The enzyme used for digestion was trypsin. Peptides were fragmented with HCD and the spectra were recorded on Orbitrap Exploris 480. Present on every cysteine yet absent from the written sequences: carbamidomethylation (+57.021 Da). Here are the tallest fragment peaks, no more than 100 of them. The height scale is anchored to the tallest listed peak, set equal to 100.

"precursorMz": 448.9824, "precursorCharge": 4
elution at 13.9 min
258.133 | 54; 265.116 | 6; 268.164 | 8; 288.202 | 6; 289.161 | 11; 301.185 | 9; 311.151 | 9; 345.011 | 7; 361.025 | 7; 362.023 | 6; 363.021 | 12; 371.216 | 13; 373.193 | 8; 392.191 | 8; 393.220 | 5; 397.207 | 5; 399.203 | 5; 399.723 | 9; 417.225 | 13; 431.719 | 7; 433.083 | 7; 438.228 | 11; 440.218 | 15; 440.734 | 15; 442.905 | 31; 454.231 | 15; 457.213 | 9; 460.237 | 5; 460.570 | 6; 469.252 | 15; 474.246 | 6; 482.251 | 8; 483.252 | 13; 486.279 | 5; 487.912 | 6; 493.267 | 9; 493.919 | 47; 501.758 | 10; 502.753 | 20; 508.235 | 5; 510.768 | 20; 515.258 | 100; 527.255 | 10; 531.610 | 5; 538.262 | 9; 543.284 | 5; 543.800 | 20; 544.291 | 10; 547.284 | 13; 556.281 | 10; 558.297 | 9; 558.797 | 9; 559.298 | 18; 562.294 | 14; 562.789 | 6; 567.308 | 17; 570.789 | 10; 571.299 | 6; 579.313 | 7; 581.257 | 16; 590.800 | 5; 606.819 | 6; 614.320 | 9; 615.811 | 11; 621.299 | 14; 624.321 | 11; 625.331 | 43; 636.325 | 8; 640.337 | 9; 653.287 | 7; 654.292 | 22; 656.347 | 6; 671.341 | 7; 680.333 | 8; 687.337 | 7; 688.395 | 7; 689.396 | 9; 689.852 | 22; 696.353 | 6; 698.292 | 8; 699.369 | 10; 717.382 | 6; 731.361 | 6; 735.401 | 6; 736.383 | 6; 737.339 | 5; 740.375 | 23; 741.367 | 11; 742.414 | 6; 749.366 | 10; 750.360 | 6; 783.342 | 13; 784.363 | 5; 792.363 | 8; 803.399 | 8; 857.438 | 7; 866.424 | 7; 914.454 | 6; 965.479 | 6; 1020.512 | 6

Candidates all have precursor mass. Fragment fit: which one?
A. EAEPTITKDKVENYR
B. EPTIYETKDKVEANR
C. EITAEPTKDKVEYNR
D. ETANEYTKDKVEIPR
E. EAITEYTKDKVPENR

Select E (EAITEYTKDKVPENR). b and y ions with a match: 5 for A, 2 for B, 9 for C, 0 for D and 15 for E.

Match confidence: 0.99
Explained peaks: 515.258: y4 | 258.133: y4^2+ | 493.919: y12^3+ | 625.331: y10^2+ | 740.375: y12^2+ | 689.852: y11^2+ | 543.800: y9^2+ | 417.225: y10^3+ | 289.161: y2 | 614.320: y5 | 493.267: y8^2+ | 857.438: y7 | 731.361: y12-H2O^2+ | 460.570: y11^3+ isotope | 742.414: y6 | 460.237: y11^3+ | 531.610: y13^3+ | 397.207: b4-H2O